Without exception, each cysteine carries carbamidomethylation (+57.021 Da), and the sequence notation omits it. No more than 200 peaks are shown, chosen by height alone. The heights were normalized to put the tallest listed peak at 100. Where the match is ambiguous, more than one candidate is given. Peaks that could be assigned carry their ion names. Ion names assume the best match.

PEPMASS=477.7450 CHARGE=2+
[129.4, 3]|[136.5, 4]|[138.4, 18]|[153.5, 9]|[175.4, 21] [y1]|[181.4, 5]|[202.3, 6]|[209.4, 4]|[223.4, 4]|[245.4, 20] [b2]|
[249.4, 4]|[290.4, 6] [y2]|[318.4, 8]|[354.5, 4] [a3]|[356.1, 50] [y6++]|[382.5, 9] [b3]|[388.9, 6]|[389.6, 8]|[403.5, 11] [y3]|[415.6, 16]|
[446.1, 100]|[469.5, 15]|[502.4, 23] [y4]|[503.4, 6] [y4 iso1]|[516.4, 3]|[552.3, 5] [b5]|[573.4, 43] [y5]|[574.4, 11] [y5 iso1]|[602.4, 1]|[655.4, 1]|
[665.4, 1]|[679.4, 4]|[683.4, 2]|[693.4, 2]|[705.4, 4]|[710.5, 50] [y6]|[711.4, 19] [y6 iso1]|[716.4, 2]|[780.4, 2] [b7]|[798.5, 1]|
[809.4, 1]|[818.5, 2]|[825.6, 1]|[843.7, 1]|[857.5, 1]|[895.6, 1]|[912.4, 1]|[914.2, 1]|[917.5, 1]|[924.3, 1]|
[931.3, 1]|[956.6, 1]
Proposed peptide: (+26)-AM(ox)HAVIDR
Est. probability: 85%
Competing matches: none
Calculated mass: 953.4753 Da
Precursor mass error: +0.2 ppm
Cleavages seen: 6 of 7
Protein: Ribulose bisphosphate carboxylase large chain (rbcL, O03042)
Precursor neutral mass: 953.475 Da

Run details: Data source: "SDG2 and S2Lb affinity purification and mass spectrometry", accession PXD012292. The sample derives from Arabidopsis thaliana. Conditions of this sample: material: seedlings; time: 10 days old. Protease used: trypsin. The measurements were made on Orbitrap Fusion. Fragment masses are of low resolution, good to about 0.5 m/z.